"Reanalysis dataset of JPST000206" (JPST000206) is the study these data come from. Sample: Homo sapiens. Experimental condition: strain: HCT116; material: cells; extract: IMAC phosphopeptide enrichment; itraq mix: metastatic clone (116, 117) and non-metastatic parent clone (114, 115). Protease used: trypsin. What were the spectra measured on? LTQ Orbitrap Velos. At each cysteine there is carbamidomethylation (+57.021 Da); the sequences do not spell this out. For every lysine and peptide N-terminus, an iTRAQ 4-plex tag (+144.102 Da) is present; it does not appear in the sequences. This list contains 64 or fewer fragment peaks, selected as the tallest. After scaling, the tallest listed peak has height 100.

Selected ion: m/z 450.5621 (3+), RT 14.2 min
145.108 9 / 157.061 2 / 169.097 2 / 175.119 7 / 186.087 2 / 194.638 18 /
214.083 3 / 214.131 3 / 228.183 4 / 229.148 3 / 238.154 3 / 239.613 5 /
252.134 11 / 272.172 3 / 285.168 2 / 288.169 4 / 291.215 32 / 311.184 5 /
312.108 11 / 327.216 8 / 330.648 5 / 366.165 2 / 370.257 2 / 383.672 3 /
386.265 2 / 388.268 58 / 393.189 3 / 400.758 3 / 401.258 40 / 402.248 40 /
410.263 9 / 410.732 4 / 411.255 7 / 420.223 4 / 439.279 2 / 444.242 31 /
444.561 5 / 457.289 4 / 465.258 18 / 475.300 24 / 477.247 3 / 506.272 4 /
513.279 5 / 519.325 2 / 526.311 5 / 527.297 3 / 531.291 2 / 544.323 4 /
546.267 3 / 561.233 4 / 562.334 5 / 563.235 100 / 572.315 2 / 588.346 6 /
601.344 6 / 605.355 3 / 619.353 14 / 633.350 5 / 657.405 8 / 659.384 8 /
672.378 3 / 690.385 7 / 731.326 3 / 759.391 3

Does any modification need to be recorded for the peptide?
Yes, modified as follows: phosphorylation on S1.

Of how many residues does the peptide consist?
Length: 11 residues.

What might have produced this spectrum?
1. S(ph)PPGPAGSSPK | firm, 99%

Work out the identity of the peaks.
mz,ion
145.108,intact tag
169.097,int(PA)
194.638,y2^2+
229.148,y3-H2O^2+
238.154,y3^2+
252.134,int(PPG)
291.215,y1
311.184,b2-H3PO4
312.108,b1
370.257,y2-H2O
388.268,y2
420.223,int(PPGPA)
444.561,prec-H2O^3+
457.289,y3-H2O
465.258,b4-H3PO4
475.300,y3
477.247,int(PPGPAG)
544.323,y4-H2O
562.334,y4
563.235,b4
601.344,y5-H2O
619.353,y5
633.350,b6-H3PO4
672.378,y6-H2O
690.385,y6
731.326,b6

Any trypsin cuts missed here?
No site was missed.

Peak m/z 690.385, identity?
Peak m/z 690.385 -> y6: the last 6 residues (AGSSPK), charge 1+.

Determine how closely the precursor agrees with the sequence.
By calculation the m/z is 450.5617, which means an error of +1.0 ppm.

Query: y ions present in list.
y1, y2, y3, y4, y5 and y6.